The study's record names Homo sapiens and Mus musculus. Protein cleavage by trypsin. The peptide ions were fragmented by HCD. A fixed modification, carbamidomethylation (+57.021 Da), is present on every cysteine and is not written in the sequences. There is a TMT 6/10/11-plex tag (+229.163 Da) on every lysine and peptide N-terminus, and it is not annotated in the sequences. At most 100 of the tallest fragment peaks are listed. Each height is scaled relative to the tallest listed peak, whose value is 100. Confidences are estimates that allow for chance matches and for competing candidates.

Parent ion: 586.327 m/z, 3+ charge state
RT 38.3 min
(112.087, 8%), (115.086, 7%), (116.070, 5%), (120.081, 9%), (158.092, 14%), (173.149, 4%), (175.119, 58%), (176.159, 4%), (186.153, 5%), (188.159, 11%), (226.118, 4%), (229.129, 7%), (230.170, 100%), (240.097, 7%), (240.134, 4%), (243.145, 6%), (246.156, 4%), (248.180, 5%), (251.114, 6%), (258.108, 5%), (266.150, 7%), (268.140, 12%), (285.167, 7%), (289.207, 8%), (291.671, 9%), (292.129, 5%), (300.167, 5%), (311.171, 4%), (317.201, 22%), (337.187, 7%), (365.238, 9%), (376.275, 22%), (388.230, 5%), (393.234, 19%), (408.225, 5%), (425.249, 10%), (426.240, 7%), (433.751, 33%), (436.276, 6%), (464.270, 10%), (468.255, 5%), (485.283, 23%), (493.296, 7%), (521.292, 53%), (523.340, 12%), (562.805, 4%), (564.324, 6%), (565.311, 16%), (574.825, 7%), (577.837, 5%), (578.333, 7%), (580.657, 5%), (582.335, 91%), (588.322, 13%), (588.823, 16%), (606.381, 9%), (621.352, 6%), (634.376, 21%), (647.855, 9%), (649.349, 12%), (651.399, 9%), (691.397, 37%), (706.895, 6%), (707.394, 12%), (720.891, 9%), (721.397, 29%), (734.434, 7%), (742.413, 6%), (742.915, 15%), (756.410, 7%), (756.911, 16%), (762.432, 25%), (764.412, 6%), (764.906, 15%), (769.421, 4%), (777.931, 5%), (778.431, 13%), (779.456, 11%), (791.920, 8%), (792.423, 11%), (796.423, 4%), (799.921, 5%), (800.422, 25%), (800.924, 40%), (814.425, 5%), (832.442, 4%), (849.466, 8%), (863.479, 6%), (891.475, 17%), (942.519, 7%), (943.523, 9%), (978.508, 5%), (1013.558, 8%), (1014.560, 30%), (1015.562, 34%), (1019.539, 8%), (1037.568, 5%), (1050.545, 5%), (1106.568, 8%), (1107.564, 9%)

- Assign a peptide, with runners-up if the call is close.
  SFGLGAEQRPPAAAR
Match confidence: 99%

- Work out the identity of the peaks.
  175.119 y_1, 246.156 y_2, 388.230 y_4, 485.283 y_5, 243.145 y_5++, 582.335 y_6, 291.671 y_6++, 433.751 y_8++, 317.201 b_1, 464.270 b_2, 521.292 b_3, 634.376 b_4, 691.397 b_5, 762.432 b_6, 891.475 b_7, 1019.539 b_8, 588.322 b_9++, 720.891 b_12++, 756.410 b_13++, 158.092 y_1-NH3, 229.129 y_2-NH3, 300.167 y_3-NH3, 468.255 y_5-NH3, 565.311 y_6-NH3, 849.466 y_8-NH3, 978.508 y_9-NH3, 1106.568 y_11-NH3, 289.207 a_1, 436.276 a_2, 493.296 a_3, 606.381 a_4, 734.434 a_6, 863.479 a_7, 240.097 int EQ-H2O, 240.134 int PAA, 258.108 int EQ, 266.150 int PPA, 285.167 int QR, 311.171 int PAAA, 337.187 int PPAA, 408.225 int PPAAA, 112.087 R-NH3 immonium, 120.081 F immonium, 230.170 tag ion, 588.823 b_9++ 13C, 1107.564 y_11-NH3 13C